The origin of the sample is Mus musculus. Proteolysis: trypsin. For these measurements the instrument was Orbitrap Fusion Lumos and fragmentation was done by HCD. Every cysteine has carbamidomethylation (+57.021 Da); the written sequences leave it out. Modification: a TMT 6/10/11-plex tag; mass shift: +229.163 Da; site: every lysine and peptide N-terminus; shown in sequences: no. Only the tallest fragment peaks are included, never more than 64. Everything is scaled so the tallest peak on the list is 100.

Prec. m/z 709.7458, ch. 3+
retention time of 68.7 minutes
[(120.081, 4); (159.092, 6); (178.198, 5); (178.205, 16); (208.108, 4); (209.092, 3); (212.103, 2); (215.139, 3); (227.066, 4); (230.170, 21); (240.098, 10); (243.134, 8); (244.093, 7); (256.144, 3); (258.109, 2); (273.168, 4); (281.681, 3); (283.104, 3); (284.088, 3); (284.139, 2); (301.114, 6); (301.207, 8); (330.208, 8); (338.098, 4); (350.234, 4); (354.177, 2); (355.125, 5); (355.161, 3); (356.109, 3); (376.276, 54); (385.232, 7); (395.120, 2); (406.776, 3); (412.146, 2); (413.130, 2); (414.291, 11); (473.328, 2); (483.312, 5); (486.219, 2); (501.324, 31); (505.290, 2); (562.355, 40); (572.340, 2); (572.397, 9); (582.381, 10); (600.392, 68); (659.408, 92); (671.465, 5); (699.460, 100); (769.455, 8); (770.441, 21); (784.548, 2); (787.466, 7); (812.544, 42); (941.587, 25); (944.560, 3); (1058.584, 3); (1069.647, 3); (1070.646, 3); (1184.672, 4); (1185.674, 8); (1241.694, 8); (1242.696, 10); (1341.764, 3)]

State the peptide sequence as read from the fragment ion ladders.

Converting the precursor at m/z 709.7458 (3+) to neutral mass gives 2126.216 Da.

y-ion series, C-terminus onward, starting at 19.018 (water plus a proton):
y1 376.276: +357.258 = K(+229.16)
y2 562.355: +186.079 = W
y3 659.408: +97.053 = P
y4 787.466: +128.058 = Q
y(n) 1058.584: +271.118 = a gap that fits D + R (order open)
From the final y ion to the full peptide (MH+): 1068.64 = a gap, not read here

b-ion ladder, read starting at the N-terminus, from a single proton (1.007):
b1 301.207: +300.200 = A with the terminal +229.16
b2 414.291: +113.084 = L/I
b3 501.324: +87.033 = S
b4 600.392: +99.068 = V
b5 699.460: +99.068 = V
b6 812.544: +113.084 = L/I
b7 941.587: +129.043 = E
b8 1069.647: +128.060 = Q
b9 1184.672: +115.025 = D
b10 1241.694: +57.022 = G

From b 1241.694, y 787.466 and the neutral mass: 99.07 = V

The peptide matched here is ALSVVLEQDGVQPWK; its mass is calculated as 2126.214 Da. The masses do not tell L from I, so that choice is not read from the ladders.

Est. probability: 0.99
Ions assigned: 159.09 is immonium W | 215.14 is internal LE-CO | 230.17 is intact tag | 240.10 is internal EQ-H2O | 243.13 is internal LE | 244.09 is internal QD | 256.14 is internal PW-CO | 258.11 is internal EQ | 273.17 is y2-NH3++ | 281.68 is y2++ | 284.14 is internal PW | 301.11 is internal QDG | 301.21 is b1 | 330.21 is y3++ | 376.28 is y1 | 414.29 is b2 | 473.33 is a3 | 483.31 is b3-H2O | 486.22 is internal LEQD | 501.32 is b3 | 562.36 is y2 | 572.40 is a4 | 582.38 is b4-H2O | 600.39 is b4 | 659.41 is y3 | 671.47 is a5 | 699.46 is b5 | 769.46 is y4-H2O | 770.44 is y4-NH3 | 784.55 is a6 | 787.47 is y4 | 812.54 is b6 | 941.59 is b7 | 1058.58 is y7 | 1069.65 is b8 | 1070.65 is b8 iso1 | 1184.67 is b9 | 1241.69 is b10 | 1242.70 is b10 iso1